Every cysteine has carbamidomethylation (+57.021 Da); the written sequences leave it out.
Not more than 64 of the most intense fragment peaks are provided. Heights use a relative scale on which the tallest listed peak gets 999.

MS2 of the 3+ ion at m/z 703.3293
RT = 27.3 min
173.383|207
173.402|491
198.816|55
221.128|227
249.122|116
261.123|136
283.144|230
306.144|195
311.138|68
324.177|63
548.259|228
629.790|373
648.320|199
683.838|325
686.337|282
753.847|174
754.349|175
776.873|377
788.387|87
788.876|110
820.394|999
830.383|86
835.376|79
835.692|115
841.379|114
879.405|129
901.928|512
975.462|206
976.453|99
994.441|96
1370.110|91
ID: SAFYSWASNM[+15.9949]EAKNASVTK
How sure: 0.90
Also possible: -
Mods: oxidation on M10
Theoretical neutral mass: 2106.9681 Da
Error: -0.9 ppm
Intensity explained: 47%
Backbone bonds with an ion: 6 of 18
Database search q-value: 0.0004
Organism: Ferrimicrobium acidiphilum
Measured neutral mass: 2106.966 Da
Order taken from the database: S1-A2, S8-K19
Peak assignments:
173.383|207 <n/a>
173.402|491 <n/a>
198.816|55 <n/a>
221.128|227 <n/a>
249.122|116 <n/a>
261.123|136 <n/a>
283.144|230 <FY-CO internal>
306.144|195 <b3>
311.138|68 <FY internal>
324.177|63 <n/a>
548.259|228 <n/a>
629.790|373 <n/a>
648.320|199 <y12^2>
683.838|325 <y13^2>
686.337|282 <n/a>
753.847|174 <n/a>
754.349|175 <n/a>
776.873|377 <y14^2>
788.387|87 <n/a>
788.876|110 <n/a>
820.394|999 <y15^2>
830.383|86 <n/a>
835.376|79 <n/a>
835.692|115 <n/a>
841.379|114 <n/a>
879.405|129 <n/a>
901.928|512 <y16^2>
975.462|206 <y17^2>
976.453|99 <n/a>
994.441|96 <n/a>
1370.110|91 <n/a>

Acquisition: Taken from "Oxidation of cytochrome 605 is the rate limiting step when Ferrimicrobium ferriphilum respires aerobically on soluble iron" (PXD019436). Species of origin: Ferrimicrobium acidiphilum DSM 19497. Conditions of this sample: run type: fraction series; strain: DSM 19497; material: cells; fraction: basic reverse phase fraction 11. The protease here was trypsin. Acquisition: HCD on Orbitrap Fusion.